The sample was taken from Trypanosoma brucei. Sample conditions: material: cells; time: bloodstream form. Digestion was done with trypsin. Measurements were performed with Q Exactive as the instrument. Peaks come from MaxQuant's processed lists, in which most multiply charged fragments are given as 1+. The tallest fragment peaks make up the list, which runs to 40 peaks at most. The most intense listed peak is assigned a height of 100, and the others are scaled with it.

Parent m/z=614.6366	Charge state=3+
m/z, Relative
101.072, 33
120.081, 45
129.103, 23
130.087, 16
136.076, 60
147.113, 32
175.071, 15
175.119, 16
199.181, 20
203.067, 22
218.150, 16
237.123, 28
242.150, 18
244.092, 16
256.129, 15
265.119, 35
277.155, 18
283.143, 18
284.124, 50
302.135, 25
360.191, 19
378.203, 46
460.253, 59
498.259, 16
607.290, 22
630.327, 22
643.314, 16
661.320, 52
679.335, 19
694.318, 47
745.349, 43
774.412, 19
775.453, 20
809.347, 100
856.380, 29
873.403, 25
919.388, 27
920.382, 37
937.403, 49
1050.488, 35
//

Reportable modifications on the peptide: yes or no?
Yes, this peptide carries deamidation on N1 and oxidation on M12.

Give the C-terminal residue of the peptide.
Lysine, K.

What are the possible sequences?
{"N(+0.98)SVLTYLLQDSM(+15.99)GGQAK": "near certain, 98%"}

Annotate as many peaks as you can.
809.35 -> y(8) | 136.08 -> imm(Y) | 460.25 -> y(5) | 661.32 -> b(6)-H2O | 284.12 -> b(3)-H2O | 937.40 -> y(9) | 694.32 -> y(7) | 378.20 -> int(LTY) | 745.35 -> y(8)-CH4SO | 920.38 -> y(9)-NH3 | 1050.49 -> y(10) | 265.12 -> int(TY) | 101.07 -> imm(Q) | 147.11 -> y(1) | 237.12 -> int(TY-CO) | 919.39 -> y(9)-H2O | 302.14 -> b(3) | 873.40 -> y(9)-CH4SO | 129.10 -> y(1)-H2O | 607.29 -> y(6) | 203.07 -> b(2) | 360.19 -> int(LTY-H2O) | 679.34 -> b(6) | 774.41 -> b(7)-H2O | 277.16 -> int(YL) | 242.15 -> int(LQ) | 218.15 -> y(2) | 498.26 -> b(5)-H2O | 244.09 -> int(QD) | 130.09 -> y(1)-NH3 | 175.07 -> a(2)

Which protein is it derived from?
Kinesin-like protein (Tb10.61.1750, Q388B7), residues 765 to 781.

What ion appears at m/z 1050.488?
That peak, m/z 1050.488, is y(10): the last 10 residues (LQDSMGGQAK), charge 1+.